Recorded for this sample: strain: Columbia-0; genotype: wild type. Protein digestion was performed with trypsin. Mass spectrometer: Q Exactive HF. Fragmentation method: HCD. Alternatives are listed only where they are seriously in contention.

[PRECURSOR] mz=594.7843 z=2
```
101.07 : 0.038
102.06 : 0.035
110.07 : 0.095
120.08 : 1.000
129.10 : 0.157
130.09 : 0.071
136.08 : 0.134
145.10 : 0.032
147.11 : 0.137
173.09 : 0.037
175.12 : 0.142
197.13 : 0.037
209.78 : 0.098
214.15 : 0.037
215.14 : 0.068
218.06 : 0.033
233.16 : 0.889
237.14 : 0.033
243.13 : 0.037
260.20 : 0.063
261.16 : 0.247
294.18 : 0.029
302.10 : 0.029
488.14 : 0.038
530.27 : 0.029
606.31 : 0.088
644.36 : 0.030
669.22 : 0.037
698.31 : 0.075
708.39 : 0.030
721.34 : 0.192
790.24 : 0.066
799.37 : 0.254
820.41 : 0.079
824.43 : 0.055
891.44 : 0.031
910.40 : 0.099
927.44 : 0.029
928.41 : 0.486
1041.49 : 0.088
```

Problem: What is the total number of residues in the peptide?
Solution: 9 residues in total.

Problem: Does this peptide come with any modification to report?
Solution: Yes (carbamidomethylation on C5).

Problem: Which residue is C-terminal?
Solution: That is lysine (K).

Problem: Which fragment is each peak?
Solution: {"y1 +K": 147.11, "y2 +I": 260.20, "y5 +C[+57.0215]DY": 698.31, "y6 +T": 799.37, "y7 +E": 928.41, "y8 +L": 1041.49, "b2 +FL": 261.16, "y1-H2O": 129.10, "y1-NH3": 130.09, "y7-H2O": 910.40, "a2": 233.16, "internal-LE-CO": 215.14, "internal-LE": 243.13, "immonium E": 102.06, "immonium F": 120.08, "immonium Y": 136.08}

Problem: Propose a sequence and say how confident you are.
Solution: FLETC[+57.0215]DYIK [0.99]